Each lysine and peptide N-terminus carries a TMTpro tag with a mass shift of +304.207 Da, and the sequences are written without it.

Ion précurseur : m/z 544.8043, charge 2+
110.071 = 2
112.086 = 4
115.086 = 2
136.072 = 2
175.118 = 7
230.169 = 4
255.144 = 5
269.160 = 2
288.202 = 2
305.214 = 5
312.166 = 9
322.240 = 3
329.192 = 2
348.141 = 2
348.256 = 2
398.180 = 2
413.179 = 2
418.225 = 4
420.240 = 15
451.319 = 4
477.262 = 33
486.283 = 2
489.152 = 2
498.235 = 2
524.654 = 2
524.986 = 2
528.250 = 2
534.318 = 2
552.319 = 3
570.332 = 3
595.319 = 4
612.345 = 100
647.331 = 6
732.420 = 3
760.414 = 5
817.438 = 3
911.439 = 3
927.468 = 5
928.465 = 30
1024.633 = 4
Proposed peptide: GDP(+15.99)GIGPR, 0.75 or other, 0.25
Explained peaks:
110.071 = 2 none
112.086 = 4 imm(R-NH3)
115.086 = 2 none
136.072 = 2 none
175.118 = 7 y1
230.169 = 4 none
255.144 = 5 y2-NH3
269.160 = 2 none
288.202 = 2 none
305.214 = 5 whole tag
312.166 = 9 y3-NH3
322.240 = 3 none
329.192 = 2 y3
348.141 = 2 none
348.256 = 2 none
398.180 = 2 none
413.179 = 2 none
418.225 = 4 none
420.240 = 15 none
451.319 = 4 none
477.262 = 33 b2
486.283 = 2 none
489.152 = 2 none
498.235 = 2 none
524.654 = 2 none
524.986 = 2 none
528.250 = 2 none
534.318 = 2 none
552.319 = 3 none
570.332 = 3 none
595.319 = 4 y6-NH3
612.345 = 100 y6
647.331 = 6 b4
732.420 = 3 a5
760.414 = 5 b5
817.438 = 3 b6
911.439 = 3 none
927.468 = 5 none
928.465 = 30 none
1024.633 = 4 none

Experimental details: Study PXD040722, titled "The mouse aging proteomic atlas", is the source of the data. The sample under study is from Mus musculus. Experimental condition: strain: C57BL/6J; genotype: wild type; mixed in run: ages 6, 15, 24 and 30 months. Peptides were produced with trypsin as the protease. Which instrument? Orbitrap Fusion Lumos.